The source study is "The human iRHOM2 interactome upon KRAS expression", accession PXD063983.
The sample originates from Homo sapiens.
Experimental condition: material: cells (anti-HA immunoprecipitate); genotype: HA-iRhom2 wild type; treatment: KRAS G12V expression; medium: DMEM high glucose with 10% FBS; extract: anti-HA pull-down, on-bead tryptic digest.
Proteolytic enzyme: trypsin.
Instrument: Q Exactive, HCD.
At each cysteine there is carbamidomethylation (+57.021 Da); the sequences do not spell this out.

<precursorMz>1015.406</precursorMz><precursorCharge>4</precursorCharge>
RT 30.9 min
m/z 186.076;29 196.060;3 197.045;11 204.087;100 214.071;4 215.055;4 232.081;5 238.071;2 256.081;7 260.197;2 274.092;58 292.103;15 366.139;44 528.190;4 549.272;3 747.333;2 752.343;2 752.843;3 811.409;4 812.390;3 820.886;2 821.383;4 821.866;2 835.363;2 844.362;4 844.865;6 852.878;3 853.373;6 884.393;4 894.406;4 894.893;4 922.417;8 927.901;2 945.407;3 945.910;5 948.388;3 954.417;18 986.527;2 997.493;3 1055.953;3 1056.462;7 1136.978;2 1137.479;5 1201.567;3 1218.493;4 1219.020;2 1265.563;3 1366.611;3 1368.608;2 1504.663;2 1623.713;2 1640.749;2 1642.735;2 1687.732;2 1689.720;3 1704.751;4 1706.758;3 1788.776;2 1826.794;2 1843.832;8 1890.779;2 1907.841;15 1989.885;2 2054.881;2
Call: SNHTGFLHM[Oxidation]DCEIK carrying about 2353 Da of N-glycan of unsettled composition, taking the precursor as the M+1 isotope peak
Est. probability: 90%
Not ruled out: none close
Measured neutral mass: 4057.595 Da
Annotation: 204.087: ox HexNAc | 366.139: ox HexHexNAc | 186.076: ox HexNAc-H2O | 954.417: Y1++ | 1907.841: Y1 | 1056.462: Y2++ M+1 | 853.373: Y0++ M+1 | 1137.479: Y3++ M+1 | 1704.751: Y0 | 528.190: ox Hex2HexNAc | 884.393: y7-CH4SO | 852.878: Y0++ | 948.388: y7 | 549.272: y4 | 1265.563: y10 | 1055.953: Y2++ | 1366.611: y11 | 1201.567: y10-CH4SO | 752.843: y12++ M+1 | 260.197: y2 | 752.343: y12++ | 747.333: y6-CH4SO | 1136.978: Y3++